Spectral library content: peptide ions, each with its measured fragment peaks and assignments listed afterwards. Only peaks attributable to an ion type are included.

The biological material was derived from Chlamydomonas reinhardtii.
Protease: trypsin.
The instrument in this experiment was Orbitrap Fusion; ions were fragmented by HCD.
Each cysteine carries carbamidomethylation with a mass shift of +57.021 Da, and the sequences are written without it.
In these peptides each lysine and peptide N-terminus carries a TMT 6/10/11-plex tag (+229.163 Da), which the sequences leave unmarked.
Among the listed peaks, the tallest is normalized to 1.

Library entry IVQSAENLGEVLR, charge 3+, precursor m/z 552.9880
• (101.071 0.011) (immonium Q)
• (102.055 0.050) (immonium E)
• (158.092 0.012) (y1-17)
• (159.077 0.024) (SA internal)
• (173.093 0.011) (AE-28 internal)
• (175.119 0.107) (y1)
• (187.071 0.016) (GE internal)
• (200.139 0.048) (VQ-28 internal)
• (201.087 0.040) (AE internal)
• (226.083 0.054) (EN-18 internal)
• (228.135 0.026) (VQ internal)
• (230.171 0.024) (intact tag)
• (244.093 0.040) (EN internal)
• (271.177 0.037) (y2-17)
• (286.139 0.035) (GEV internal)
• (288.119 0.020) (SAE internal)
• (288.203 0.057) (y2)
• (315.130 0.015) (AEN internal)
• (315.260 0.026) (a1)
• (343.255 0.135) (b1)
• (370.245 0.016) (y3-17)
• (387.272 0.119) (y3)
• (399.224 0.011) (LGEV internal)
• (414.197 0.011) (ENLG internal)
• (414.329 0.011) (a2)
• (442.323 0.284) (b2)
• (498.300 0.012) (y4-18)
• (516.315 0.106) (y4)
• (542.388 0.018) (a3)
• (547.314 0.023) (precursor-17^3+)
• (555.325 0.023) (y5-18)
• (556.314 0.023) (y5-17)
• (570.382 0.308) (b3)
• (573.336 1.000) (y5)
• (629.418 0.031) (a4)
• (639.404 0.284) (b4-18)
• (657.415 0.380) (b4)
• (686.421 0.215) (y6)
• (700.457 0.041) (a5)
• (710.442 0.063) (b5-18)
• (728.452 0.300) (b5)
• (783.438 0.085) (y7-17)
• (800.464 0.333) (y7)
• (829.498 0.030) (a6)
• (840.469 0.011) (b6-17)
• (857.495 0.271) (b6)
• (911.496 0.051) (y8-18)
• (912.483 0.147) (y8-17)
• (929.508 0.212) (y8)
• (943.543 0.028) (a7)
• (953.530 0.012) (b7-18)
• (954.516 0.022) (b7-17)
• (971.538 0.241) (b7)
• (983.522 0.029) (y9-17)
• (1000.545 0.030) (y9)
• (1070.558 0.033) (y10-17)
• (1087.574 0.031) (y10)
Estimated confidence: 99%

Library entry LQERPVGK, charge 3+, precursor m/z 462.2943
• (112.087 0.070) (immonium R-17)
• (230.170 0.551) (intact tag)
• (315.213 0.121) (y4^2+)
• (315.260 0.079) (a1)
• (343.255 0.244) (b1)
• (376.276 0.243) (y1)
• (378.732 0.508) (b4^2+)
• (384.751 0.046) (y5-17^2+)
• (393.265 0.166) (y5^2+)
• (418.749 0.057) (b5-17^2+)
• (433.298 0.786) (y2)
• (471.313 0.366) (b2)
• (521.815 0.150) (y7^2+)
• (532.367 0.248) (y3)
• (572.362 0.103) (a3)
• (583.328 0.046) (b3-17)
• (600.357 0.319) (b3)
• (629.420 1.000) (y4)
• (739.432 0.353) (b4-17)
• (768.494 0.059) (y5-17)
Estimated confidence: 99%

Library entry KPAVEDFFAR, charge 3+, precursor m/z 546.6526
• (120.081 0.211) (immonium F)
• (158.092 0.076) (y1-17)
• (169.097 0.035) (PA internal)
• (175.119 0.334) (y1)
• (229.130 0.063) (y2-17)
• (230.171 0.382) (intact tag)
• (294.218 0.397) (b1^2+)
• (376.197 0.030) (y3-17)
• (378.263 0.130) (b3^2+)
• (393.224 0.034) (y3)
• (427.799 0.075) (b4^2+)
• (492.319 0.109) (b5^2+)
• (512.236 0.036) (PAVED internal)
• (526.261 0.062) (y9^2+)
• (540.295 0.522) (y4)
• (540.655 0.058) (precursor-18^3+)
• (549.832 1.000) (b6^2+)
• (559.437 0.053) (a1)
• (587.429 0.157) (b1)
• (623.368 0.433) (b7^2+)
• (655.319 0.131) (y5)
• (696.900 0.269) (b8^2+)
• (732.418 0.135) (b9^2+)
• (784.364 0.119) (y6)
• (883.437 0.120) (y7)
• (954.474 0.096) (y8)
• (1051.523 0.640) (y9)
Estimated confidence: 99%

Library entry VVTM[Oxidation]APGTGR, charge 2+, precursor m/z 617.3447
• (175.120 0.026) (y1)
• (230.171 0.083) (intact tag)
• (232.141 0.011) (y2)
• (301.245 0.178) (a1)
• (316.163 0.018) (y3-17)
• (329.240 0.115) (b1)
• (400.314 0.020) (a2)
• (428.309 0.051) (b2)
• (444.223 0.010) (y9-18^2+)
• (470.238 0.030) (y5-17)
• (487.265 0.031) (y5)
• (501.363 0.017) (a3)
• (529.359 0.018) (b3)
• (558.303 0.015) (y6)
• (585.350 1.000) (precursor-64^2+)
• (612.397 0.012) (b4-64)
• (683.433 0.024) (b5-64)
• (742.389 0.013) (y8-64)
• (747.432 0.010) (b5)
Estimated confidence: 99%

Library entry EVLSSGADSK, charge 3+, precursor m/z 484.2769
• (117.066 0.016) (SG-28 internal)
• (145.061 0.066) (SG internal)
• (147.076 0.011) (SS-28 internal)
• (157.061 0.046) (SS-18 internal)
• (159.076 0.027) (AD-28 internal)
• (175.072 0.058) (SS internal)
• (187.072 0.044) (AD internal)
• (203.067 0.035) (DS internal)
• (214.083 0.056) (SSG-18 internal)
• (216.098 0.039) (SGA internal)
• (223.152 0.015) (y2-18^2+)
• (230.170 0.118) (intact tag)
• (232.093 0.015) (SSG internal)
• (232.157 0.033) (y2^2+)
• (244.093 0.049) (GAD internal)
• (274.105 0.010) (ADS internal)
• (280.666 0.052) (y3-18^2+)
• (289.672 0.020) (y3^2+)
• (316.183 0.023) (y4-18^2+)
• (331.125 0.049) (SGAD internal)
• (331.218 0.023) (a1)
• (344.696 0.022) (y5-18^2+)
• (359.213 0.195) (b1)
• (376.276 0.469) (y1)
• (430.287 0.086) (a2)
• (445.298 0.035) (y2-18)
• (458.282 0.830) (b2)
• (463.308 0.932) (y2)
• (543.374 0.053) (a3)
• (560.325 0.202) (y3-18)
• (571.366 0.664) (b3)
• (578.335 1.000) (y3)
• (630.406 0.049) (a4)
• (631.360 0.045) (y4-18)
• (640.388 0.237) (b4-18)
• (649.374 0.173) (y4)
• (658.399 0.383) (b4)
• (688.385 0.047) (y5-18)
• (706.395 0.151) (y5)
• (717.436 0.050) (a5)
• (727.420 0.104) (b5-18)
• (745.431 0.170) (b5)
• (774.456 0.036) (a6)
• (775.421 0.032) (y6-18)
• (784.442 0.138) (b6-18)
• (793.427 0.052) (y6)
• (802.453 0.585) (b6)
• (845.494 0.034) (a7)
• (862.450 0.013) (y7-18)
• (873.488 0.073) (b7)
• (880.461 0.019) (y7)
• (988.517 0.027) (b8)
Estimated confidence: 99%

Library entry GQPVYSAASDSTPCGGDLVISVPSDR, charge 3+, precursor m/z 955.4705
• (136.075 0.040) (immonium Y)
• (159.076 0.026) (SA internal)
• (175.119 0.174) (y1)
• (203.067 0.019) (SD internal)
• (230.095 0.035) (PC-28 internal)
• (230.169 0.020) (intact tag)
• (258.091 0.104) (PC internal)
• (273.119 0.021) (y2-17)
• (287.191 0.019) (b1)
• (315.111 0.036) (PCG internal)
• (328.185 0.022) (DLV internal)
• (360.152 0.019) (y3-17)
• (372.135 0.038) (PCGG internal)
• (390.108 0.033) (CGGD internal)
• (415.251 0.206) (b2)
• (456.219 0.020) (y4-18)
• (457.208 0.067) (y4-17)
• (474.231 1.000) (y4)
• (487.161 0.313) (PCGGD internal)
• (512.304 0.024) (b3)
• (583.379 0.066) (a4)
• (600.247 0.092) (PCGGDL internal)
• (611.373 0.405) (b4)
• (660.332 0.398) (y6)
• (736.366 0.093) (y14^2+)
• (746.443 0.044) (a5)
• (773.417 0.400) (y7)
• (774.432 0.340) (b5)
• (843.456 0.093) (b6-18)
• (861.472 0.198) (b6)
• (872.485 0.168) (y8)
• (914.492 0.042) (b7-18)
• (932.506 0.250) (b7)
• (985.563 0.122) (y9)
• (1003.545 0.271) (b8)
• (1090.580 0.094) (b9)
• (1100.596 0.037) (y10)
• (1157.623 0.059) (y11)
• (1205.601 0.229) (b10)
• (1214.635 0.155) (y12)
• (1264.646 0.029) (a11)
• (1274.625 0.045) (b11-18)
• (1292.630 0.138) (b11)
• (1374.673 0.086) (y13)
• (1375.668 0.202) (b12-18)
• (1393.681 0.396) (b12)
• (1453.719 0.022) (y14-18)
• (1471.724 0.609) (y14)
Estimated confidence: 99%